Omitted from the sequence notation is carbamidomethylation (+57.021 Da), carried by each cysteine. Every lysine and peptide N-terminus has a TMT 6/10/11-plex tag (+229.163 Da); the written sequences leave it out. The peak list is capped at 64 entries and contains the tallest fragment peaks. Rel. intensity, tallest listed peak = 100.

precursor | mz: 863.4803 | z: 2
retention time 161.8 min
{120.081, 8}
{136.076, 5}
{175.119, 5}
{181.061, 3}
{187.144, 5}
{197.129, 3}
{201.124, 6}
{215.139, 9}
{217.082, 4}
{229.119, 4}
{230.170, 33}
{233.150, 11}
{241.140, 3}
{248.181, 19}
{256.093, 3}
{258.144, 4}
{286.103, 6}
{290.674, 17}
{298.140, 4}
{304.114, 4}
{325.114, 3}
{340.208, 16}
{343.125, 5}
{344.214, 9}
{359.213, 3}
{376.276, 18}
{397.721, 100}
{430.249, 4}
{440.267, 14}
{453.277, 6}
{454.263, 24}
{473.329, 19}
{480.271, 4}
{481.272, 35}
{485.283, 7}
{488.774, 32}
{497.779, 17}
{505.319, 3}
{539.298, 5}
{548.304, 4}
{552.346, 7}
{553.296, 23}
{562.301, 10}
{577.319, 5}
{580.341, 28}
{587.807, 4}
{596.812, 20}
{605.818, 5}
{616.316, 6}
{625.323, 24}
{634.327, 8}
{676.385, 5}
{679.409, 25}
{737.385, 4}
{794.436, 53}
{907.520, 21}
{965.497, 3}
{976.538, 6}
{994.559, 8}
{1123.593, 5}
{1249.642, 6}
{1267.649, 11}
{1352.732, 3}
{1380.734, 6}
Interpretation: NHVVDISESGLITI [0.99]
Mods: only the fixed ones; Elemental formula: C73[13C]4H129N18[15N]O25; Calculated mass: 1724.9512 Da; Precursor error: -3.0 ppm; Share of listed intensity explained: 57%; Bond coverage: 12 of 13; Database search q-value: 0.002; Species: Homo sapiens; Order not shown by the fragments: T13-I14
Assigned peaks: b5+ = 794.44, b2+ = 481.27, cleaved tag = 230.17, b7-H2O++ = 488.77, b3+ = 580.34, b4+ = 679.41, b10-H2O++ = 625.32, b8-H2O++ = 553.30, b6+ = 907.52, b9-H2O++ = 596.81, b7++ = 497.78, b10+ = 1267.65, y2+ = 233.15, b8++ = 562.30, b1+ = 344.21, y2-H2O+ = 215.14, b10++ = 634.33, b7+ = 994.56, a3+ = 552.35, b10-H2O+ = 1249.64, b11+ = 1380.73, int SES-H2O = 286.10, int IS = 201.12, b7-H2O+ = 976.54, a2+ = 453.28, b9++ = 605.82, b8+ = 1123.59, int SGL = 258.14, int SE = 217.08, int SES = 304.11, int DI = 229.12, a11+ = 1352.73

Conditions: The specimen is from Homo sapiens. Recorded for this sample: material: lung tissue; clinical group: never-smoker lung adenocarcinoma without EGFR or ALK alteration; extract: tryptic peptides, high-pH reversed-phase fraction, global proteome; fraction: 10. Enzyme used for proteolysis: trypsin. The mass spectrometer used was Q Exactive, with HCD as the fragmentation method.